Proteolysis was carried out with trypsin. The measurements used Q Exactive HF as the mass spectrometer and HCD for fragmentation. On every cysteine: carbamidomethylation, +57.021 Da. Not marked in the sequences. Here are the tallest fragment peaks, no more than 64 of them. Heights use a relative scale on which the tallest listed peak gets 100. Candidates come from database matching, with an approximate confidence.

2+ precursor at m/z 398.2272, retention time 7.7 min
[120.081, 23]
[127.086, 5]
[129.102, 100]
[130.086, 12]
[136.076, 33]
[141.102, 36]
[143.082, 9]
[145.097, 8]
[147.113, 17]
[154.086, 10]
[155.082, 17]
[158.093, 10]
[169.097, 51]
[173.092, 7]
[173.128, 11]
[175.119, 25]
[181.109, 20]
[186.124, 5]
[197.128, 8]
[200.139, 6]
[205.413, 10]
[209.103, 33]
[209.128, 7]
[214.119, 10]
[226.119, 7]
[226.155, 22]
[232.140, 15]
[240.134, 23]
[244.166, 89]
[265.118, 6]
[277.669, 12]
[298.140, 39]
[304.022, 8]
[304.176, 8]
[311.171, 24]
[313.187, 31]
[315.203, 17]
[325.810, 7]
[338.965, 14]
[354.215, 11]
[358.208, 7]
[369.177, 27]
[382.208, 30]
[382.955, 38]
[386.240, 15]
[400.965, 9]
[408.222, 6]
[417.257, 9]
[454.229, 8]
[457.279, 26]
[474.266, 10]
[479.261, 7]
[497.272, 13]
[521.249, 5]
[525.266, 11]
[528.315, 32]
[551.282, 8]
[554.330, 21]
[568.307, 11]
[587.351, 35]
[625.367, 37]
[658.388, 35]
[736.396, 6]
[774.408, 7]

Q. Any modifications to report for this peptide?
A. The answer is no.

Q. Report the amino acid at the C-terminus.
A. R, that is, arginine.

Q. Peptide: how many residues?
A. A total of 7 residues.

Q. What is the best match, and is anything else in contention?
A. HALLEGR
Certainty: confident
Runners-up: nothing close

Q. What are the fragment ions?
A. 175.119: y1, 232.140: y2, 474.266: y4, 587.351: y5, 658.388: y6, 209.103: b2, 311.171: b6^2, 158.093: y1-NH3, 304.176: b3-H2O, 417.257: b4-H2O, 181.109: a2

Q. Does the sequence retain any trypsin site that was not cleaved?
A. None present.